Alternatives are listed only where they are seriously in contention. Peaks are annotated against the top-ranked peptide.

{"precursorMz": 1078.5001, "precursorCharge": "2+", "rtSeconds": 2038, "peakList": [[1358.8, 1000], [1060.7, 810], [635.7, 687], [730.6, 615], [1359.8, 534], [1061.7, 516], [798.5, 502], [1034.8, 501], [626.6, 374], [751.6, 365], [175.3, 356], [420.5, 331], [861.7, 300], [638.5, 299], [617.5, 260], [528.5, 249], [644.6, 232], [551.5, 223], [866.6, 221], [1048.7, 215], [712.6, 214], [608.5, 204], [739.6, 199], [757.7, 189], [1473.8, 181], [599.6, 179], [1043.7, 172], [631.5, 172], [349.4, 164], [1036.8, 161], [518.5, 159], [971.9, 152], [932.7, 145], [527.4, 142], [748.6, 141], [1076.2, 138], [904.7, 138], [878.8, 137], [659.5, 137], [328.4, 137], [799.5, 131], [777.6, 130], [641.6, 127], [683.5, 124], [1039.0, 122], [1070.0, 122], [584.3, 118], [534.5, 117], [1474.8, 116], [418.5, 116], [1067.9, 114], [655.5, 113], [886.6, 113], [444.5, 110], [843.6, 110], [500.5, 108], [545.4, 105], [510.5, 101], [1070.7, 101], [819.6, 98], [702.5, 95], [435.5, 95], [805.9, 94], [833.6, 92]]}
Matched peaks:
175.3: y1 +R
777.6: y7
631.5: y11^2+
1358.8: y12 +P
1473.8: y13 +D
971.9: y17^2+
683.5: b6
798.5: b7 +D
528.5: b5-H2O
655.5: a6
799.5: b7 iso1
1359.8: y12 iso1
1474.8: y13 iso1
Leading candidate: VDSDEHDPWGQITESATIR (probable)
Molecular formula: C91H138N26O35
Calculated mass: 2154.9818 Da
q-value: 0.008

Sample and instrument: Digest: trypsin. Fragmentation was carried out by HCD, with Orbitrap Fusion Lumos as the instrument. Fragment m/z values are accurate only to about 0.5.